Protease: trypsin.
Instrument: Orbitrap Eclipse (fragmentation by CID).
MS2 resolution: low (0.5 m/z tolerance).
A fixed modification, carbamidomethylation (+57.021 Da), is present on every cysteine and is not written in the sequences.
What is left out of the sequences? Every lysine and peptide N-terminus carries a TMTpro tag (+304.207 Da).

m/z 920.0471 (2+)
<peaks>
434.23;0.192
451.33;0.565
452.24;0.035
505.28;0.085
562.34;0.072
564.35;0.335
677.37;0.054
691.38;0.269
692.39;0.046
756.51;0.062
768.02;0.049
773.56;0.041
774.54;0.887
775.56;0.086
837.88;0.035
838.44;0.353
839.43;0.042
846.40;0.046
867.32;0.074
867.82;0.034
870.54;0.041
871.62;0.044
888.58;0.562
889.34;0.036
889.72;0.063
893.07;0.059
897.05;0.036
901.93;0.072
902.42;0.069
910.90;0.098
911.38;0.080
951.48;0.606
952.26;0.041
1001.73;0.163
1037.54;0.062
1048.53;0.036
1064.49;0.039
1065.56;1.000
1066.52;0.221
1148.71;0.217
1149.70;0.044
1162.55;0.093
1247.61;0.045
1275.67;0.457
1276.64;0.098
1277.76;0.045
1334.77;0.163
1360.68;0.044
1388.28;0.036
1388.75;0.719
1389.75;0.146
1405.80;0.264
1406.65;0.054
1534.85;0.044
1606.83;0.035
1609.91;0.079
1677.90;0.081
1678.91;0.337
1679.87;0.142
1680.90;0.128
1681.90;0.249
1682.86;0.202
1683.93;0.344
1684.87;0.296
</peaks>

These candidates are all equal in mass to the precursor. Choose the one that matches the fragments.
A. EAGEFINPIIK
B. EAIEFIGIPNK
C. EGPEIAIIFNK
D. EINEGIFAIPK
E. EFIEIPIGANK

A
Matched fragment ions of the b and y series: 20 for A, 8 for B, 7 for C, 4 for D and 5 for E.

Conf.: very high
Ion assignments:
434.23,b1+
451.33,y1+
452.24,y1+ isotope
505.28,b2+
562.34,b3+
564.35,y2+
677.37,y3+
691.38,b4+
692.39,b4+ isotope
756.51,y4-H2O+
774.54,y4+
775.56,y4+ isotope
838.44,b5+
839.43,b5+ isotope
870.54,y5-H2O+
871.62,y5-NH3+
888.58,y5+
910.90,parent-H2O++
951.48,b6+
1001.73,y6+
1037.54,a7+
1048.53,b7-NH3+
1065.56,b7+
1066.52,b7+ isotope
1148.71,y7+
1149.70,y7+ isotope
1162.55,b8+
1247.61,a9+
1275.67,b9+
1276.64,b9+ isotope
1334.77,y9+
1360.68,a10+
1388.75,b10+
1389.75,b10+ isotope
1405.80,y10+
1406.65,y10+ isotope